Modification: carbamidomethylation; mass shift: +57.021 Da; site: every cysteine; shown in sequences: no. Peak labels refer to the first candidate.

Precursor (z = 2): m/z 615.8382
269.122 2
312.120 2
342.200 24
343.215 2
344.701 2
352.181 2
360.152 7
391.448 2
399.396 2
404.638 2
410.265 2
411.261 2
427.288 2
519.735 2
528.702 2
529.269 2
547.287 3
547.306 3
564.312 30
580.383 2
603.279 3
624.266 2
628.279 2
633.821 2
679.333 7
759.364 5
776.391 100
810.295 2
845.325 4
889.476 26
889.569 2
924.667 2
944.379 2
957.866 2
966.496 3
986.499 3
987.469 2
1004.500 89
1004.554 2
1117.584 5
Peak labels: 564.31: y4 | 679.33: y5 | 776.39: y6 | 889.48: y7 | 1004.50: y8 | 1117.58: y9 | 342.20: b3 | 547.29: y4-NH3 | 759.36: y6-NH3 | 986.50: y8-H2O | 987.47: y8-NH3 | 360.15: int(PDF)
Call: LIDLPDFLER
Estimated confidence: high, 99%
Molecular formula: C57H91N13O17
Theoretical neutral mass: 1229.6656 Da
Error: -3.0 ppm
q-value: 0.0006
Source protein: Alpha-2-macroglobulin (LOC113115111, A0A6P6QXQ6)

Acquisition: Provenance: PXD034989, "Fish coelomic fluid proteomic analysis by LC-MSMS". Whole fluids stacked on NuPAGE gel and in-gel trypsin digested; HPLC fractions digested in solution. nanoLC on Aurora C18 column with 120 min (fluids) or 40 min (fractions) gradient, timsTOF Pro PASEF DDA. The sample was digested using trypsin. Which instrument? timsTOF Pro.